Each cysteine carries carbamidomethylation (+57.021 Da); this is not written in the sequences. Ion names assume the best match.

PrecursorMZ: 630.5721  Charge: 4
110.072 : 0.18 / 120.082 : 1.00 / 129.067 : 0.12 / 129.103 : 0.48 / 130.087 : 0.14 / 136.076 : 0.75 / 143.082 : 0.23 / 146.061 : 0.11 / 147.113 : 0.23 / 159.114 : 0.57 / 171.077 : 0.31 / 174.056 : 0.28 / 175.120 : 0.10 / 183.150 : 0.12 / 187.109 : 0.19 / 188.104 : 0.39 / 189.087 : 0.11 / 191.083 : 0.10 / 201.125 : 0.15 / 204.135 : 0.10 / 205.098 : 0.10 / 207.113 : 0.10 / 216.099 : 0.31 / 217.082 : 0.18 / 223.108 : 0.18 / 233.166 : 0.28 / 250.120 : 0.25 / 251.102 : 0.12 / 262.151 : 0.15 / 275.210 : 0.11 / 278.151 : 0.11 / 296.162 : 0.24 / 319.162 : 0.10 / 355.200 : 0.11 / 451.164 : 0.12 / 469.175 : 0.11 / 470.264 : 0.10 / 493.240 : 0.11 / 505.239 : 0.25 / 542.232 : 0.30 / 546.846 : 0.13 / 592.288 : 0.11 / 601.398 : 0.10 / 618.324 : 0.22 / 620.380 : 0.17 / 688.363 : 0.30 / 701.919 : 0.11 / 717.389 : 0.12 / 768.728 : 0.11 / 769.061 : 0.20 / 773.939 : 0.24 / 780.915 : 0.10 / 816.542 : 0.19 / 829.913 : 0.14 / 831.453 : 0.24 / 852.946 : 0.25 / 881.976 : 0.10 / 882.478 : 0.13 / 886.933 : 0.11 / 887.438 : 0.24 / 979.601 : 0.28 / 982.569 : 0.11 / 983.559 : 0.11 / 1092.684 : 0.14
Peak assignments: 147.113 = y1; 275.210 = y2; 816.542 = y7; 979.601 = y8; 1092.684 = y9; 546.846 = y9++; 620.380 = y10++; 773.939 = y13++; 831.453 = y14++; 881.976 = y15++; 768.728 = y20+++; 216.099 = b2; 129.103 = y1-H2O; 130.087 = y1-NH3; 493.240 = b5-H2O; 188.104 = a2; 278.151 = internal TPP-H2O; 296.162 = internal TPP; 542.232 = internal PPTMD; 120.082 = Imm-F; 136.076 = Imm-Y; 769.061 = y20+++ isotope; 882.478 = y15++ isotope
Peptide call: NTPPTMDTDGSYFLYSKLNVKK
Est. probability: 99%
Molecular formula: C113H175N27O36S
Calculated monoisotopic mass: 2518.2414 Da
Error: +7.1 ppm
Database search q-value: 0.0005
Measured neutral mass: 2518.259 Da

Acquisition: The sample is from Homo sapiens. Protein digestion was performed with trypsin. Spectra from Q Exactive, fragmentation method HCD.